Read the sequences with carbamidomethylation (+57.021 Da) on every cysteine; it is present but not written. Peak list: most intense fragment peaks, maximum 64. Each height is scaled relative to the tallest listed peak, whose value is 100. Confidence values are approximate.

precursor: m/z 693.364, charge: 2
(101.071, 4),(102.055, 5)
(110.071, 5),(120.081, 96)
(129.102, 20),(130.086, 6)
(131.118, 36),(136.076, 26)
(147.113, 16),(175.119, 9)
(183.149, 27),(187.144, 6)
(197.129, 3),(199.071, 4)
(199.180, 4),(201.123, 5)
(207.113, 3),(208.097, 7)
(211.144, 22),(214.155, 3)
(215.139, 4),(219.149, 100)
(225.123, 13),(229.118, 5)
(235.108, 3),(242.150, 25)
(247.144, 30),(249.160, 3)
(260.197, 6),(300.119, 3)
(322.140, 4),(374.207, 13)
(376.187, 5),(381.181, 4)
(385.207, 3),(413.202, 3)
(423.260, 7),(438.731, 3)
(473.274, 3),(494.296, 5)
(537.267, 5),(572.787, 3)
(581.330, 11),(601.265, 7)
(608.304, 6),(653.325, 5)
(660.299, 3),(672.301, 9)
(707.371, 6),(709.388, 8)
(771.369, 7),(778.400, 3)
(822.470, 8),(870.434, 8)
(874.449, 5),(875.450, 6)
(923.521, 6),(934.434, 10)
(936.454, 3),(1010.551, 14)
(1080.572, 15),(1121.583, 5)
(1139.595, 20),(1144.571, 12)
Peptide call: FVESTLQSAYIK
Est. probability: 90%
Modified residues: none; Formula: C64H100N14O20; Calculated monoisotopic mass: 1384.7238 Da; Bond coverage: 10 of 11; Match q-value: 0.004; Protein match: Extracellular solute-binding protein family 1 (Cthe_1020, A3DE73); Protein's organism: Acetivibrio thermocellus; Peptide ends: one end was not made by the enzyme; Order not shown by the fragments: F1-V2
Interpreted peaks:
(101.071, 4) "immonium Q",(102.055, 5) "immonium E"
(110.071, 5) "n/a",(120.081, 96) "immonium F"
(129.102, 20) "y1-H2O",(130.086, 6) "y1-NH3"
(131.118, 36) "n/a",(136.076, 26) "immonium Y"
(147.113, 16) "y1",(175.119, 9) "n/a"
(183.149, 27) "n/a",(187.144, 6) "internal TL-CO"
(197.129, 3) "internal TL-H2O",(199.071, 4) "n/a"
(199.180, 4) "n/a",(201.123, 5) "internal VE-CO"
(207.113, 3) "internal AY-CO",(208.097, 7) "n/a"
(211.144, 22) "n/a",(214.155, 3) "internal LQ-CO"
(215.139, 4) "internal TL",(219.149, 100) "a2"
(225.123, 13) "n/a",(229.118, 5) "internal VE"
(235.108, 3) "internal AY",(242.150, 25) "internal LQ"
(247.144, 30) "b2",(249.160, 3) "n/a"
(260.197, 6) "y2",(300.119, 3) "n/a"
(322.140, 4) "internal SAY",(374.207, 13) "n/a"
(376.187, 5) "b3",(381.181, 4) "n/a"
(385.207, 3) "n/a",(413.202, 3) "n/a"
(423.260, 7) "y3",(438.731, 3) "n/a"
(473.274, 3) "n/a",(494.296, 5) "y4"
(537.267, 5) "n/a",(572.787, 3) "n/a"
(581.330, 11) "y5",(601.265, 7) "n/a"
(608.304, 6) "n/a",(653.325, 5) "n/a"
(660.299, 3) "n/a",(672.301, 9) "n/a"
(707.371, 6) "n/a",(709.388, 8) "y6"
(771.369, 7) "n/a",(778.400, 3) "n/a"
(822.470, 8) "y7",(870.434, 8) "n/a"
(874.449, 5) "n/a",(875.450, 6) "n/a"
(923.521, 6) "y8",(934.434, 10) "n/a"
(936.454, 3) "n/a",(1010.551, 14) "y9"
(1080.572, 15) "n/a",(1121.583, 5) "y10-H2O"
(1139.595, 20) "y10",(1144.571, 12) "n/a"

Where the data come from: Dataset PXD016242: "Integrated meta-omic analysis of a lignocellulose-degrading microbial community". Sample details: organism: SEM1b microbial consortium (Ruminiclostridium thermocellum, Coprothermobacter proteolyticus, Methanothermobacter thermautotrophicus and others); material: cells from culture; medium: spruce cellulose medium; time: 23 h. Digestion: trypsin. MS2 spectra: HCD, acquired on Q Exactive.